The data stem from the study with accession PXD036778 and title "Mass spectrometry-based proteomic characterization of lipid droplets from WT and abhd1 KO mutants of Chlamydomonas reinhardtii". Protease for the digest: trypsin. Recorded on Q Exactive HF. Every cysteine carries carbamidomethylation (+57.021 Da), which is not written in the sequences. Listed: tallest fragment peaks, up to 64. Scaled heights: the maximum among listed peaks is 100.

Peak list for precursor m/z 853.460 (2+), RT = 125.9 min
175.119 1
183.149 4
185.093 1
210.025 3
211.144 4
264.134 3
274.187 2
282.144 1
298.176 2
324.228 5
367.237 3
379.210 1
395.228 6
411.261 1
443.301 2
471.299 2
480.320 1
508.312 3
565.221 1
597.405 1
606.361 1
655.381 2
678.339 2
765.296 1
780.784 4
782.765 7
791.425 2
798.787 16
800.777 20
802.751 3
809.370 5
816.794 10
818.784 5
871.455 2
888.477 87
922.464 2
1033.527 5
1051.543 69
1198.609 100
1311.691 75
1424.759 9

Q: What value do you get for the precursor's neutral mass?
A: Mass (neutral) 1704.905 Da, computed as (m/z − 1.00728) × 2.

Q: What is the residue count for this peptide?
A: It contains 15 residues.

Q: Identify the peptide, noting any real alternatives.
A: PSPILFYPISSTEVR
Certainty: firm, 99%
Also possible: nothing close

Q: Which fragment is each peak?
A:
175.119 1 y1
183.149 4 internal PI-28
185.093 1 b2
210.025 3 unknown
211.144 4 internal PI
264.134 3 b3-18
274.187 2 y2
282.144 1 b3
298.176 2 internal SPI
324.228 5 internal PIL
367.237 3 unknown
379.210 1 unknown
395.228 6 b4
411.261 1 internal SPIL
443.301 2 unknown
471.299 2 internal PILF
480.320 1 a5
508.312 3 b5
565.221 1 unknown
597.405 1 unknown
606.361 1 unknown
655.381 2 b6
678.339 2 y6
765.296 1 unknown
780.784 4 unknown
782.765 7 unknown
791.425 2 y7
798.787 16 unknown
800.777 20 unknown
802.751 3 unknown
809.370 5 unknown
816.794 10 unknown
818.784 5 unknown
871.455 2 y8-17
888.477 87 y8
922.464 2 unknown
1033.527 5 y9-18
1051.543 69 y9
1198.609 100 y10
1311.691 75 y11
1424.759 9 unknown